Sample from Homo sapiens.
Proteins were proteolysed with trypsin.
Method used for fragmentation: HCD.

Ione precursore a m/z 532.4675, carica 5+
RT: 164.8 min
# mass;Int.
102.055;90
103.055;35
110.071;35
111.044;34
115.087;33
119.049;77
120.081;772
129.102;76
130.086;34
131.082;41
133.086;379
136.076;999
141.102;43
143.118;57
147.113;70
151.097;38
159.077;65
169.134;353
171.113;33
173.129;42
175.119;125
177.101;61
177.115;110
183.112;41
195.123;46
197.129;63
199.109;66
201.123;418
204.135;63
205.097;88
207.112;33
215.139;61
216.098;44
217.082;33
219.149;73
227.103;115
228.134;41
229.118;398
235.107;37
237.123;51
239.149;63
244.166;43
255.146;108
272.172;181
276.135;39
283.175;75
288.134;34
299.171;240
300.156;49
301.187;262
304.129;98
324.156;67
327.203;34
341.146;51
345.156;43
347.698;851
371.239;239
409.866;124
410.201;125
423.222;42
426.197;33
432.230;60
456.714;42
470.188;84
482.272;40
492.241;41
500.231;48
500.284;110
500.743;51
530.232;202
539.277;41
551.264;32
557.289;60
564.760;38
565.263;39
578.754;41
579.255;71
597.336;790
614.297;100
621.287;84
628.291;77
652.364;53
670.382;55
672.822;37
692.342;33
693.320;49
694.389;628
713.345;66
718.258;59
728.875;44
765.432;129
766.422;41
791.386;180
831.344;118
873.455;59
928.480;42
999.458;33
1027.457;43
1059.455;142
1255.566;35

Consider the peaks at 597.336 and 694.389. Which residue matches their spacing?
The separation is 97.053, consistent with proline (P) at residue mass 97.053.

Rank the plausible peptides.
VELNDGHFM(+15.99)PVLGFGTYAPPEVPR (confidence 0.99)

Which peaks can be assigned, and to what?
  175.119 y1
  272.172 y2
  371.239 y3
  500.284 y4
  597.336 y5
  299.171 y5^2+
  694.389 y6
  347.698 y6^2+
  765.432 y7
  928.480 y8
  229.118 b2
  628.291 b6
  456.714 b8^2+
  1059.455 b9
  530.232 b9^2+
  578.754 b10^2+
  713.345 b13^2+
  255.146 y2-17
  482.272 y4-18
  201.123 a2
  131.082 internal GT-28
  143.118 internal LG-28
  159.077 internal GT
  169.134 internal PV-28
  171.113 internal LG
  177.101 internal GF-28
  197.129 internal PV
  199.109 internal PE-28
  205.097 internal GF
  207.112 internal YA-28
  227.103 internal PE
  228.134 internal LN
  235.107 internal YA
  324.156 internal PPE
  423.222 internal PPEV
  102.055 immonium E
  110.071 immonium H
  120.081 immonium F
  136.076 immonium Y
Likely interfering peptide: SGLGELILPENEPGSSIMPGK (4+), giving y1 147.113, y2 204.135, y3 301.187, y4 432.230, b6 557.289, b7 670.382, y9 873.455